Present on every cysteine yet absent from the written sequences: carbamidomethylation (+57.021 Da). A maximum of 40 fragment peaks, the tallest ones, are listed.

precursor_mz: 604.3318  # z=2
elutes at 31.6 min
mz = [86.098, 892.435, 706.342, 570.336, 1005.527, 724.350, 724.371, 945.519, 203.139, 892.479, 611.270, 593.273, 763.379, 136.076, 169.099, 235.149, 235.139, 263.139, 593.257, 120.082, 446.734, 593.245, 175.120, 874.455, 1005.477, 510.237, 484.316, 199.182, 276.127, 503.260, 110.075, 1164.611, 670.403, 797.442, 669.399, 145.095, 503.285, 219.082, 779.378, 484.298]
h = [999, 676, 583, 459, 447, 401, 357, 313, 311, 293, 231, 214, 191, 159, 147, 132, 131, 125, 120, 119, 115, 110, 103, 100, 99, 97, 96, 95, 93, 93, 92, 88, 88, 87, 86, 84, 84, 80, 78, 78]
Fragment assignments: 86.10 immonium L/I, 892.44 b9, 706.34 b7-H2O, 1005.53 b10, 724.37 b7, 203.14 y2, 611.27 b6, 593.27 b6-H2O, 169.10 internal-PA, 446.73 b9²⁺, 874.46 b9-H2O, 510.24 b5, 484.32 y5, 145.10 a2
Putative peptide: TAHEATIPALLA, probability 90%
Modified residues: none
Formula: C54H90N14O17
Theoretical neutral mass: 1206.6608 Da
Precursor error: -9.8 ppm
Explained intensity: 54%
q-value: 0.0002
Protein: Phosphoribosylformylglycinamidine synthase subunit PurL (purL, A0ABM9GZF7)
Residues: 738-749
Species: Streptomyces globisporus
Measured neutral mass: 1206.649 Da
Residues whose order the peaks leave open: T1-A5, P8-A9, L11-A12

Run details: The sample was prepared from Streptomyces globisporus. Mycelium sonicated in ammonium bicarbonate, TCA/acetone precipitation, DTT reduction, iodoacetamide alkylation, trypsin/LysC digestion; microflow C18 LC (90 min gradient) on a TripleTOF 5600, positive ESI, data-dependent acquisition. Conditions of this sample: material: mycelium; setting: rhizosphere isolate of wild medicinal plants; medium: ISP-4 broth; time: 3 days growth; extract: intracellular proteins, tryptic digest. Enzymatic digestion was performed using trypsin. The mass spectrometer used for acquisition was TripleTOF 5600.